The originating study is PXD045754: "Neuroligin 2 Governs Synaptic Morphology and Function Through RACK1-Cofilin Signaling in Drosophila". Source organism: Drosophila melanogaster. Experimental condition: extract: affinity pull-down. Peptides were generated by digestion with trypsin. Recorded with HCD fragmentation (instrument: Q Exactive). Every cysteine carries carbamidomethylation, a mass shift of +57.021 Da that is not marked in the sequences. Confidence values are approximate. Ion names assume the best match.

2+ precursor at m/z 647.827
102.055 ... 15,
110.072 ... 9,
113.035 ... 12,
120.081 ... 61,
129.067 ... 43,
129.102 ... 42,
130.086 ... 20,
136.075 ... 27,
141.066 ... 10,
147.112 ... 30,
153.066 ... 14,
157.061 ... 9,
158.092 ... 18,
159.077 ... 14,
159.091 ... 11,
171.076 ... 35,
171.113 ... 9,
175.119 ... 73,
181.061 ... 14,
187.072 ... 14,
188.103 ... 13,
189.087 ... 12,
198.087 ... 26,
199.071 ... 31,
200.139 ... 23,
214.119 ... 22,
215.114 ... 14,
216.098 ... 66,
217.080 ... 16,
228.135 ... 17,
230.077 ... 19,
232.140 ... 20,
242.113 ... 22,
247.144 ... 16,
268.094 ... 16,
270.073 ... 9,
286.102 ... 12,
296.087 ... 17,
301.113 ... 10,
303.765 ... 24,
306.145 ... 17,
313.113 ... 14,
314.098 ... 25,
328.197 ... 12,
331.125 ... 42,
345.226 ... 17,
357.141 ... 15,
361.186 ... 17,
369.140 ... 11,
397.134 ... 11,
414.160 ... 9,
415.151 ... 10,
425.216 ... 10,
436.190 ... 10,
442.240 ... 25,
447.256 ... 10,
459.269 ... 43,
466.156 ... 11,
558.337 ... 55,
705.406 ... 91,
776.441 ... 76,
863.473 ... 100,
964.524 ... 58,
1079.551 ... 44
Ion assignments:
y1 +R	175.119
y2 +G	232.140
y3 +L	345.226
y4 +N	459.269
y5 +V	558.337
y6 +F	705.406
y7 +A	776.441
y8 +S	863.473
y9 +T	964.524
y10 +D	1079.551
b2 +TN	216.098
b3 +D	331.125
y1-NH3	158.092
y2-NH3	215.114
y3-NH3	328.197
y4-NH3	442.240
b2-H2O	198.087
b2-NH3	199.071
b3-H2O	313.113
b3-NH3	314.098
b4-H2O	414.160
b4-NH3	415.151
a2	188.103
internal SA-H2O	141.066
internal SA	159.077
internal TS-H2O	171.076
internal LG	171.113
internal TS	189.087
internal NL-CO	200.139
internal VN	214.119
internal DT	217.080
internal NL	228.135
internal ND	230.077
internal FV	247.144
internal SAF	306.145
internal FVN	361.186
imm F	120.081
Peptide call: TNDTSAFVNLGR
Confidence in the match: good
PTMs: none | Chemical formula: C54H87N17O20 | Monoisotopic mass: 1293.6313 Da | Intensity explained: 72% | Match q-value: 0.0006 | Species: Drosophila melanogaster | Measured neutral mass: 1293.639 Da | Order not fixed by the main ion series: T1-N2